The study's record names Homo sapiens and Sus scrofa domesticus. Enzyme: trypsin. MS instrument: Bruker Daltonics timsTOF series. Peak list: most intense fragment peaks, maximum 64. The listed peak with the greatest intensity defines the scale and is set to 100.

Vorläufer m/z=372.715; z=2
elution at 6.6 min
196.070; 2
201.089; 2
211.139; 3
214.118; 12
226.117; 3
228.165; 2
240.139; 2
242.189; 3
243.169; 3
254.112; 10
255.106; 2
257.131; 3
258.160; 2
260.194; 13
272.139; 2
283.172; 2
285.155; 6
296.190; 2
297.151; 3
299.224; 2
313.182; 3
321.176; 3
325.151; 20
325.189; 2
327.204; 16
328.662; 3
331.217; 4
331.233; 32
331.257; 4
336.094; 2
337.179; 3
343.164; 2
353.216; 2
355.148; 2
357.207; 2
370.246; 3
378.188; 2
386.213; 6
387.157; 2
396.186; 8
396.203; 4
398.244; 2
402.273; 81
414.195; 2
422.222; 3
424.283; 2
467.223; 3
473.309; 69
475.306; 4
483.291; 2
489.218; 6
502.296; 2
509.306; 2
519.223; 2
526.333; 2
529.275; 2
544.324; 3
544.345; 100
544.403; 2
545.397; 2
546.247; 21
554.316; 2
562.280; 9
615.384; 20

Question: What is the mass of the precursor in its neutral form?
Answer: 743.415 Da, i.e. (m/z − 1.00728) × 2.

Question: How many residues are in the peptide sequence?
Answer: It has 8 residues.

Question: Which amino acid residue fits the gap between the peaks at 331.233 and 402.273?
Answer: A difference of 71.040 is observed; it matches alanine (A), residue mass 71.037.

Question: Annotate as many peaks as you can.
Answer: y2 (260.194); y3 (331.233); y4 (402.273); y5 (473.309); y6 (544.345); y7 (615.384); b2 (201.089); b4 (343.164); b5 (414.195); y2-H2O (242.189); y2-NH3 (243.169); b3-H2O (254.112); b4-H2O (325.151); b5-H2O (396.186); b6-H2O (467.223); internal AAA (214.118); internal AAAA (285.155); internal AAAL (327.204)

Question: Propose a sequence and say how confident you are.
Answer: EAAAAALK (prob. 99%)

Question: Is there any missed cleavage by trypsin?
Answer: None were missed.